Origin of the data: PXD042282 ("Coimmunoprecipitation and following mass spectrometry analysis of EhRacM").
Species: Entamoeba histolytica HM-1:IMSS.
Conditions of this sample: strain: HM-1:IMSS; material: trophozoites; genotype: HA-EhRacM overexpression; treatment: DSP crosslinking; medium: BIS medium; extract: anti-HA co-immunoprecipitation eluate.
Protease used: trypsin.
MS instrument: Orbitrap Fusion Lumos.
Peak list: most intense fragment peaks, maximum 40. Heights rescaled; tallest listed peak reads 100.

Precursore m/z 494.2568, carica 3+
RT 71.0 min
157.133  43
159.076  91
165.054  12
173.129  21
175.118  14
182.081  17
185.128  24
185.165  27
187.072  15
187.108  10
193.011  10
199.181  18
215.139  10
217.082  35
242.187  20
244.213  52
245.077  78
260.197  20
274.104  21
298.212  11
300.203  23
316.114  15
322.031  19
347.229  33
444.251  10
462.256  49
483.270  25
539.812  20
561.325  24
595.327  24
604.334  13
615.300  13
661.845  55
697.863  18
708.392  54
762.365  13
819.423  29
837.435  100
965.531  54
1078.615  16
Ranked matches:
1. SADELKEFVDSIK 0.99
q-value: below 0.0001
Protein: Uncharacterized protein (EHI_131050, C4LXH3)
Location: 440-452
Measured neutral mass: 1479.749 Da
Order taken from the database: S1-A2, I12-K13
Explained peaks: 159.076: b2, 187.072: AD internal, 217.082: DE-CO internal, 242.187: y2-H2O, 245.077: DE internal, 260.197: y2, 274.104: b3, 316.114: ADE internal, 347.229: y3, 462.256: y4, 483.270: y8++, 539.812: y9++, 561.325: y5, 595.327: y10-H2O++, 604.334: y10++, 661.845: y11++, 708.392: y6, 819.423: y7-H2O, 837.435: y7, 965.531: y8, 1078.615: y9